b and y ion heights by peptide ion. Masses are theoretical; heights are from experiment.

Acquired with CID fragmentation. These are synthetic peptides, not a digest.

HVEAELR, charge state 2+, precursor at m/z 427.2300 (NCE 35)
175.119: 4% [y1]; 237.135: 40% [b2]; 288.203: 59% [y2]; 366.177: 3% [b3]; 417.246: 4% [y3]
437.214: 2% [b4]; 488.283: 11% [y4]; 566.257: 43% [b5]; 617.325: 100% [y5]; 679.341: 3% [b6]
716.394: 36% [y6]

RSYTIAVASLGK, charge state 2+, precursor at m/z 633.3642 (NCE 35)
204.134: 26% [y2]; 244.140: 8% [b2]; 317.218: 23% [y3]; 323.200: 1% [y7++]; 346.690: 29% [b6++]
379.742: 3% [y8++]; 396.224: 33% [b7++]; 404.250: 38% [y4]; 407.204: 5% [b3]; 430.266: 4% [y9++]
431.743: 17% [b8++]; 475.287: 60% [y5]; 508.251: 15% [b4]; 511.798: 32% [y10++]; 531.801: 18% [b10++]
555.314: 17% [y11++]; 560.311: 24% [b11++]; 574.356: 37% [y6]; 621.336: 64% [b5]; 645.393: 21% [y7]
692.373: 72% [b6]; 758.477: 8% [y8]; 791.441: 100% [b7]; 859.525: 6% [y9]; 862.478: 88% [b8]
949.510: 67% [b9]; 1022.588: 12% [y10]; 1062.594: 97% [b10]; 1109.620: 9% [y11]; 1119.616: 71% [b11]

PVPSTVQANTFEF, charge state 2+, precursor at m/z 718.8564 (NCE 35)
295.129: 6% [y2]; 381.213: 2% [b4]; 442.197: 4% [y3]; 482.261: 7% [b5]; 543.245: 9% [y4]
581.329: 40% [b6]; 657.288: 25% [y5]; 709.388: 100% [b7]; 728.325: 5% [y6]; 780.425: 21% [b8]
856.384: 29% [y7]; 894.468: 11% [b9]; 955.452: 9% [y8]; 995.516: 12% [b10]; 1056.500: 3% [y9]
1142.584: 10% [b11]; 1143.532: 6% [y10]; 1271.627: 8% [b12]